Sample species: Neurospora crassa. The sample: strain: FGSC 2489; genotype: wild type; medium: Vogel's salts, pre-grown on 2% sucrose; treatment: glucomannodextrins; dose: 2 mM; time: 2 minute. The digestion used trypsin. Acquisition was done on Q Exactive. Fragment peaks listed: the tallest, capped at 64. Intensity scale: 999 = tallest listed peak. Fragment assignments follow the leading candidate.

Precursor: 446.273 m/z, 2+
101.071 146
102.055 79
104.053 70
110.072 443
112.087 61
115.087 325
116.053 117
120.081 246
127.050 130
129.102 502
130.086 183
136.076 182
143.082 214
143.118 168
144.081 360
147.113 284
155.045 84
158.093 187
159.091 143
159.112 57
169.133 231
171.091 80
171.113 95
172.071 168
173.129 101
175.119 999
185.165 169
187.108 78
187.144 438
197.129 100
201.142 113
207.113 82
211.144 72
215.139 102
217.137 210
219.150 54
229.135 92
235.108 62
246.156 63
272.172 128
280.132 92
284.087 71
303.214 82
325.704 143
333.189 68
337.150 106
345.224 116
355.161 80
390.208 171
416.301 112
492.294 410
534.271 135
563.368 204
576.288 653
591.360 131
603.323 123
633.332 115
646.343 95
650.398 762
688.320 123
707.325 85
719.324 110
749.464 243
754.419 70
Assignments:
175.12  y_1
303.21  y_2
416.30  y_3
563.37  y_4
650.40  y_5
325.70  y_5^2+
749.46  y_6
143.08  b_2
158.09  y_1-NH3
115.09  a_2
112.09  Imm-R-NH3
120.08  Imm-F
Putative IDs: {"AAVSFIKR": "confident, 99%"}
Mods: none; Calculated monoisotopic mass: 890.5338 Da; Intensity explained: 31%; Bonds covered: 6 of 7; Protein's organism: Neurospora crassa; Observed mass: 890.531 Da